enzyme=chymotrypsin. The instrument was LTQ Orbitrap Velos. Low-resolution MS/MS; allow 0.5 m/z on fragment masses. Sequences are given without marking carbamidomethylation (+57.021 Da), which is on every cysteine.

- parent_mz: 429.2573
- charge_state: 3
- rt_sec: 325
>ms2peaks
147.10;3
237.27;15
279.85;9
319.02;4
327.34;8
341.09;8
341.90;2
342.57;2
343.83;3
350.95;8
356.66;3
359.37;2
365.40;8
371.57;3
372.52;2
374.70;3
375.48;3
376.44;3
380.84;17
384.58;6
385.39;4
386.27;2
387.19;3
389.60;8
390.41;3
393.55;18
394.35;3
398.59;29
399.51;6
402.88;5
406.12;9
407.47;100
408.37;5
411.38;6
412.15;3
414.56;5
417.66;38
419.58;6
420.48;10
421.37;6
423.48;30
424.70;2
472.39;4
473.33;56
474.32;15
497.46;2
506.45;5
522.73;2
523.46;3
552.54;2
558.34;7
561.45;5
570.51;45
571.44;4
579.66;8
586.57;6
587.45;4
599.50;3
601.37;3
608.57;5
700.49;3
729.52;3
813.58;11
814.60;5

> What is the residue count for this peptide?
The peptide has 11 residues.

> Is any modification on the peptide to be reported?
No, nothing to report.

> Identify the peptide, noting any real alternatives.
1. IKRNSTIPTKQ, probability 90%

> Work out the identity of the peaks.
147.10: y1, 237.27: y4++, 376.44: y3, 380.84: b10+++, 398.59: b3 or b7-H2O++, 407.47: b7++, 423.48: parent-H2O+++, 473.33: y4, 474.32: y4 isotope, 506.45: b9++, 570.51: b10++, 586.57: y5, 599.50: b5, 700.49: b6, 813.58: b7, 814.60: b7 isotope

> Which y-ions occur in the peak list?
y1, y3, y4 and y5.

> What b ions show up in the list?
b5, b6, b7, b9 and b10.

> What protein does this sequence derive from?
Heat shock 70 kDa protein 1-like (HSPA1L, P34931), residues 416 to 426; the same sequence is also encoded elsewhere (other genes: 1).